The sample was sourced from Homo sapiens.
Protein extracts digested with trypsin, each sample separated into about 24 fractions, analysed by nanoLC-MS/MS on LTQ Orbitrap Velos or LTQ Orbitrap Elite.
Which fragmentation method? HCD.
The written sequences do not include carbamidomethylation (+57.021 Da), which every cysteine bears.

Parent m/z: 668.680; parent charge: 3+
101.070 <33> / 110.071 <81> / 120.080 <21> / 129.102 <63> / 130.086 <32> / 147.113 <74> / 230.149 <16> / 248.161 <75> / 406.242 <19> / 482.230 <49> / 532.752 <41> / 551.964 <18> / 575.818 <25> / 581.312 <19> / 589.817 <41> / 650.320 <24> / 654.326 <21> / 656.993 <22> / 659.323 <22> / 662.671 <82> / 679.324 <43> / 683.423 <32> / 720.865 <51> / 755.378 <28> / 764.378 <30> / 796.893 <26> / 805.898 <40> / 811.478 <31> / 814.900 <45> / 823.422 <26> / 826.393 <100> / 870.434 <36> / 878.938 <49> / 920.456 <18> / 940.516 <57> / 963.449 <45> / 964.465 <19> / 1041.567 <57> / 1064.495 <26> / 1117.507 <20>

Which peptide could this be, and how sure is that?
AAIRASLQETHFDSTQTK
Reliability: highly likely

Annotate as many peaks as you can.
147.113 is y1 +K | 248.161 is y2 +T | 679.324 is y6 | 826.393 is y7 +F | 963.449 is y8 +H | 482.230 is y8^2+ | 1064.495 is y9 +T | 532.752 is y9^2+ | 683.423 is b7 | 811.478 is b8 +Q | 406.242 is b8^2+ | 940.516 is b9 +E | 1041.567 is b10 +T | 589.817 is b11^2+ +H | 720.865 is b13^2+ +FD | 764.378 is b14^2+ +S | 814.900 is b15^2+ +T | 878.938 is b16^2+ +Q | 129.102 is y1-H2O | 130.086 is y1-NH3 | 230.149 is y2-H2O | 755.378 is b14-H2O^2+ | 805.898 is b15-H2O^2+ | 920.456 is b17-H2O^2+ | 662.671 is precursor-H2O^3+ | 101.070 is Q immonium | 110.071 is H immonium | 120.080 is F immonium

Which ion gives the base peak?
The m/z 826.393 peak is y7, meaning the last 7 residues (FDSTQTK), charge 1+.